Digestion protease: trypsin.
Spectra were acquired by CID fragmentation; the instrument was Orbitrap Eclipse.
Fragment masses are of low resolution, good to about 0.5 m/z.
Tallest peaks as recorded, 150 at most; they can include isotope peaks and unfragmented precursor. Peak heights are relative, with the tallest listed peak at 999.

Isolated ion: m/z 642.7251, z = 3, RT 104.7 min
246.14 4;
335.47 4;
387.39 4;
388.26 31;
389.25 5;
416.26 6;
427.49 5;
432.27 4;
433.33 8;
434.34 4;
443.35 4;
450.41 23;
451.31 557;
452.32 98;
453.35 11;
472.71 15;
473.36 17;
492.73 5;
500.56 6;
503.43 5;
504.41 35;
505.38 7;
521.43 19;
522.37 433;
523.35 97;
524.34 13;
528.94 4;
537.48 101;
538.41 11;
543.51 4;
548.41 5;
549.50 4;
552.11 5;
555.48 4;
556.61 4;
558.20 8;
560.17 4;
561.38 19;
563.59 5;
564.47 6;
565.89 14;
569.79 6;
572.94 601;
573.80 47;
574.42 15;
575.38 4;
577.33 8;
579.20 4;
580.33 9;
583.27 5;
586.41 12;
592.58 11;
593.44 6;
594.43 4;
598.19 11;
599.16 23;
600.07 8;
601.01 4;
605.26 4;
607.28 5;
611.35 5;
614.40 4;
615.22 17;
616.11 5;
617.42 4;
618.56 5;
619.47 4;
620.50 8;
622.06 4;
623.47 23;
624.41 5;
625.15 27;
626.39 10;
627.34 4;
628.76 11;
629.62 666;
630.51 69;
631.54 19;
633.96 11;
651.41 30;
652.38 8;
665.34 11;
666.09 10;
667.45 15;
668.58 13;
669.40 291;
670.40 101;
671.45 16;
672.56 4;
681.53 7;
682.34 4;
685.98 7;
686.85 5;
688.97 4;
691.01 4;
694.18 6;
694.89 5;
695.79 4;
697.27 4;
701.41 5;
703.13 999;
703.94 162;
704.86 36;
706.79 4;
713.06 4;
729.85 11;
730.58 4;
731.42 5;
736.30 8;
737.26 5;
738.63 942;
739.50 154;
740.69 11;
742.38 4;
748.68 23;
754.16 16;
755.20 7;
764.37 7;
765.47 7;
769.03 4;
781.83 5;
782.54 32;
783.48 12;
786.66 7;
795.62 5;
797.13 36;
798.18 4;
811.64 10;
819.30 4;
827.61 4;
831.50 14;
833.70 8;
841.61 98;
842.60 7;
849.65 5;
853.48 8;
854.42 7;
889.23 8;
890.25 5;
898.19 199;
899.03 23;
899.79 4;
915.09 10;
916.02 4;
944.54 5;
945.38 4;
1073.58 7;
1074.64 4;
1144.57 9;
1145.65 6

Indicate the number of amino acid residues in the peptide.
12 residues long.

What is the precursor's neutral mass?
A neutral mass of 1925.153 Da follows from (m/z − 1.00728) × 3.

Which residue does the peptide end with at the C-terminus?
It is lysine (K).

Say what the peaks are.
451.31 is y1, 522.37 is y2, 669.40 is y3, 782.54 is y4, 537.48 is b7^2, 572.94 is b8^2, 629.62 is b9^2, 703.13 is b10^2, 738.63 is b11^2, 651.41 is y3-H2O, 452.32 is y1 M+1, 523.35 is y2 M+1, 652.38 is y3-H2O M+1, 670.40 is y3 M+1, 783.48 is y4 M+1

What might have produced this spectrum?
[TMTpro]-AQLDVLEALFAK[TMTpro]
Probability: 0.99